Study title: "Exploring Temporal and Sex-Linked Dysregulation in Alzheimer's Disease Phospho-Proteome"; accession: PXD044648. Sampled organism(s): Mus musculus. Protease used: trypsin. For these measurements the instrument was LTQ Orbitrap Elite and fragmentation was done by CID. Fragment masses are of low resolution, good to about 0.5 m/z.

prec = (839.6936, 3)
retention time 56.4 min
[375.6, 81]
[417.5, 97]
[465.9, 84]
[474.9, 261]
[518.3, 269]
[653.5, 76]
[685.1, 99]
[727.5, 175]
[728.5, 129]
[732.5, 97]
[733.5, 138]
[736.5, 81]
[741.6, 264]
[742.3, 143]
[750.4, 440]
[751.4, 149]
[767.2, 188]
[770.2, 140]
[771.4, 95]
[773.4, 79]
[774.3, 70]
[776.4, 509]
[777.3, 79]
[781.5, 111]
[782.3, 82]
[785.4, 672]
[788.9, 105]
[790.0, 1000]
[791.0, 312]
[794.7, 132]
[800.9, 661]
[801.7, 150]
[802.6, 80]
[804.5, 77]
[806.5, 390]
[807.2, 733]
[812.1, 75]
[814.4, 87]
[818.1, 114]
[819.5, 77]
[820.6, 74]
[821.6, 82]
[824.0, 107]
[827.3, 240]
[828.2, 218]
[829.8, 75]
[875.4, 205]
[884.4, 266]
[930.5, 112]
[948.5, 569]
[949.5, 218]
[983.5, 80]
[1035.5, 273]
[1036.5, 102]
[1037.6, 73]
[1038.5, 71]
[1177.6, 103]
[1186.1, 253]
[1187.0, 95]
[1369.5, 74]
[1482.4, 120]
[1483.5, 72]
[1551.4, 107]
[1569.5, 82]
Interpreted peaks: 653.5 -> y6, 750.4 -> y7 +P, 375.6 -> y7++, 948.5 -> y9 +PT, 474.9 -> y9++, 1035.5 -> y10 +S, 518.3 -> y10++, 829.8 -> y15++, 1369.5 -> b11, 685.1 -> b11++, 1482.4 -> b12 +I, 741.6 -> b12++, 1569.5 -> b13 +S, 785.4 -> b13++, 884.4 -> b15++ +PT, 1186.1 -> b21++, 930.5 -> y9-H2O, 1551.4 -> b13-H2O, 736.5 -> b13-H3PO4++, 776.4 -> b13-H2O++, 875.4 -> b15-H2O++, 807.2 -> p-H3PO4+++, 751.4 -> y7 13C, 949.5 -> y9 13C, 1036.5 -> y10 13C, 1483.5 -> b12 13C
Suggested sequence: SNS(ph)QC(cam)DSHDEEISPTPPNPVVK
Posterior probability: 35%
Also possible: SNSQC(cam)DS(ph)HDEEISPTPPNPVVK [30%]; S(ph)NSQC(cam)DSHDEEISPTPPNPVVK [25%]
Localization is not certain.
Organism: Mus musculus